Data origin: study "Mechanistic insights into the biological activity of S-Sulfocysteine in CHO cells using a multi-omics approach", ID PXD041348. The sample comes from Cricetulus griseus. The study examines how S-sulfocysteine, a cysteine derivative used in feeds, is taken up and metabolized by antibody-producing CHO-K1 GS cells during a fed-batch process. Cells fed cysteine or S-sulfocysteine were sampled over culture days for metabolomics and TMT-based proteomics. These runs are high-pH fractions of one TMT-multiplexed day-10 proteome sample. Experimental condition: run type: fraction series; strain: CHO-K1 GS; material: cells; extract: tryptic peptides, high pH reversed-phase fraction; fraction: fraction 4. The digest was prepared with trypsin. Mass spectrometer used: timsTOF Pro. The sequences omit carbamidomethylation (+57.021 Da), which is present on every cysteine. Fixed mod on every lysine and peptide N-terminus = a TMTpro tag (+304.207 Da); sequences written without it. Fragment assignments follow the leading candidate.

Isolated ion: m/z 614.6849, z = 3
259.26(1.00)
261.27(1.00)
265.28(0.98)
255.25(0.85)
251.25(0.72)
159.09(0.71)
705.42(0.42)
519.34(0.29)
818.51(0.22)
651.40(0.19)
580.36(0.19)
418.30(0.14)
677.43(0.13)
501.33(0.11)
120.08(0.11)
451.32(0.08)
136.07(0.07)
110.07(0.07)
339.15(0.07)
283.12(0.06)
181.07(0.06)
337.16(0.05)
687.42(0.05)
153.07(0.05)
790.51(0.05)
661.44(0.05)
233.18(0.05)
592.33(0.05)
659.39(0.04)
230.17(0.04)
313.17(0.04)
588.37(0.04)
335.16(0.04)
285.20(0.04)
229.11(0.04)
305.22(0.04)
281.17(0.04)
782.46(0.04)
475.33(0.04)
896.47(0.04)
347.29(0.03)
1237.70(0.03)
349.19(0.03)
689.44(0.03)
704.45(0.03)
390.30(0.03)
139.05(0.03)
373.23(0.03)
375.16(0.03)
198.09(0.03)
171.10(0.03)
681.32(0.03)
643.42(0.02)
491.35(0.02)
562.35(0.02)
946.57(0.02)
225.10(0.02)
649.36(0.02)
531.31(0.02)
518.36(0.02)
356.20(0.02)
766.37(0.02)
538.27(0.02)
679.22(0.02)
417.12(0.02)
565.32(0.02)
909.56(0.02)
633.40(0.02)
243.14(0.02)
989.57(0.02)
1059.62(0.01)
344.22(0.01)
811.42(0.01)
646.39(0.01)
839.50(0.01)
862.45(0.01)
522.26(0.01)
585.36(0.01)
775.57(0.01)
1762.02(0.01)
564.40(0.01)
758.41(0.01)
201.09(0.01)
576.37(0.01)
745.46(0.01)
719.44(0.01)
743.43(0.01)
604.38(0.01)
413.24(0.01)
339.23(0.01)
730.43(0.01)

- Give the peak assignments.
  451.32: y1 +K
580.36: y2 +E
651.40: y3 +A
896.47: y5 +NM
418.30: b1 +L
519.34: b2 +T
705.42: b3 +W
818.51: b4 +L
946.57: b5 +Q
562.35: y2-H2O
633.40: y3-H2O
501.33: b2-H2O
687.42: b3-H2O
390.30: a1
491.35: a2
677.43: a3
790.51: a4
159.09: Imm-W

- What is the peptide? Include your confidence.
  LTWLQNMAEK
Confidence in the match: very high, 99%

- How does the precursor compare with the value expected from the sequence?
  The error is -2.0 ppm, given a calculated m/z of 614.6862.

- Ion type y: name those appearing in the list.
  y1, y2, y3 and y5.

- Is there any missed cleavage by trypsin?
  None.